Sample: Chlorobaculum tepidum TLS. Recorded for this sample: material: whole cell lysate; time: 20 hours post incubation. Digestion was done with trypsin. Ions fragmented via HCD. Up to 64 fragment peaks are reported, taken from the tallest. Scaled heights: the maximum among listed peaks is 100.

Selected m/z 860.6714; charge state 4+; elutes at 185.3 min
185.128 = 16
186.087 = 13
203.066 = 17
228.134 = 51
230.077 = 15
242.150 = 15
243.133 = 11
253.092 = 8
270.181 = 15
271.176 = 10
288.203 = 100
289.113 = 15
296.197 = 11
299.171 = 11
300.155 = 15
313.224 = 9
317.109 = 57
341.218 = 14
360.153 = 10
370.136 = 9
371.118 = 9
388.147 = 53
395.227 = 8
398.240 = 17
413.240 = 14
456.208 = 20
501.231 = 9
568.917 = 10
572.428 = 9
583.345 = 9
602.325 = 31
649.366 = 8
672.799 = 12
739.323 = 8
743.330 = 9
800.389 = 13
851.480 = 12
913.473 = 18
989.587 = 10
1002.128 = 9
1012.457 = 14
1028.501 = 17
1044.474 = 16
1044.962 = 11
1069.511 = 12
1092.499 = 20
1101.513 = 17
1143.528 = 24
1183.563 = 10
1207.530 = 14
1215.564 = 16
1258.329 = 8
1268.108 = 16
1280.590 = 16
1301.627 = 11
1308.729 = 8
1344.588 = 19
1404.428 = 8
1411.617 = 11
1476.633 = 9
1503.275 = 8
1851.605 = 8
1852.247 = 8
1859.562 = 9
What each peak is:
  288.203 y2
  602.325 y5
  1092.499 y9
  1207.530 y10
  1344.588 y11
  672.799 y11^2+
  1044.474 y17^2+
  203.066 b2
  317.109 b3
  388.147 b4
  501.231 b5
  271.176 y2-NH3
  800.389 y7-CH4SO
  913.473 y8-CH4SO
  1028.501 y9-CH4SO
  1143.528 y10-CH4SO
  1280.590 y11-CH4SO
  370.136 b4-H2O
  371.118 b4-NH3
  289.113 a3
  360.153 a4
  228.134 int. GVA
  242.150 int. ALG
  270.181 int. LGV
  299.171 int. NAL
  300.155 int. GIE
  341.218 int. ALGV
  413.240 int. LGIE
Call: SDNALGVALGIEVLHNFTLMHDDIM[Oxidation]DQADLR
Estimated confidence: 0.90
Mods: oxidation on M25; Molecular formula: C147H235N41O50S2; Error: +0.5 ppm; Intensity explained: 61%; Backbone bonds with an ion: 10 of 30; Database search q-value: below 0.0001; From protein: Isoprenyl synthetase (CT0256, Q8KFR6); Taxon: Chlorobaculum tepidum; Order taken from the database: S1-D2, G6-L14, H15-M20, D23-D26, Q27-D29, L30-R31